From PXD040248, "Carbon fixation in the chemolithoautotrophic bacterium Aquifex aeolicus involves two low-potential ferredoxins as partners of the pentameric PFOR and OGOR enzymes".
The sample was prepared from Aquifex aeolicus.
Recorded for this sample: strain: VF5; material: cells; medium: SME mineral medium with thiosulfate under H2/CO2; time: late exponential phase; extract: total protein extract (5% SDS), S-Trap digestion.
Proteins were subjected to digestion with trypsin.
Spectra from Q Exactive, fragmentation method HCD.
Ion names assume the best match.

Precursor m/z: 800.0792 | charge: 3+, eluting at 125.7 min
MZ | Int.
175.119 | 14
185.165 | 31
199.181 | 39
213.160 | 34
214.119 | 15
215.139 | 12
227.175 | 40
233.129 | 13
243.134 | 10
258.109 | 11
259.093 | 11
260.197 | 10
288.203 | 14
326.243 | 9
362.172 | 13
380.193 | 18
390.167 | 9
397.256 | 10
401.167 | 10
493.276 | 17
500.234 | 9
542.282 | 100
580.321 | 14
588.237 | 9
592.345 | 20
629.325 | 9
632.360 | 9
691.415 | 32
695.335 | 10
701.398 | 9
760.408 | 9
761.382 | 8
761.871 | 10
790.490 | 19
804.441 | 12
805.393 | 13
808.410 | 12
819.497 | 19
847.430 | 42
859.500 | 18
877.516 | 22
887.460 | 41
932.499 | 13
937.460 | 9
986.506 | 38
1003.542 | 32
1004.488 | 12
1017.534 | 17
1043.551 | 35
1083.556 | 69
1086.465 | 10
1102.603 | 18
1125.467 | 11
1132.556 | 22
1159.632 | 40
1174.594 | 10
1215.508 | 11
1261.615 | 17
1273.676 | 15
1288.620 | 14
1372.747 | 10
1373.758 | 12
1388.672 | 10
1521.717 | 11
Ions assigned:
  260.197 y2 +IK
  397.256 y3 +H
  760.408 y6 +EYA
  847.430 y7 +S
  1017.534 y9 +GL
  1132.556 y10 +D
  1261.615 y11 +E
  1521.717 y13 +PY
  243.134 b2 +LE
  380.193 b3 +H
  493.276 b4 +L
  592.345 b5 +V
  691.415 b6 +V
  790.490 b7 +V
  877.516 b8 +S
  859.500 b8-H2O
  215.139 a2
  390.167 int. PYE
Best candidate: LEHLVVVSPYEDGLSEYAHIK [99%]
Modifications: none | Calculated monoisotopic mass: 2397.2216 Da | Precursor mass error: -2.4 ppm | Cleavages seen: 14 of 20 | Protein match: NADH dehydrogenase I chain G (nuoG, O66748) | Residues: 515-535 | Taxon: Aquifex aeolicus | Observed mass: 2397.216 Da | Order taken from the database: L1-E2, P9-Y10, G13-L14, E16-A18, I20-K21
Further peaks fit a co-eluting peptide: GAELQAEEEEEVPPIEEEIEK (3+, m/z 799.71): b3 258.109, y8 986.506, y9 1083.556, b10 1086.465, b11 1215.508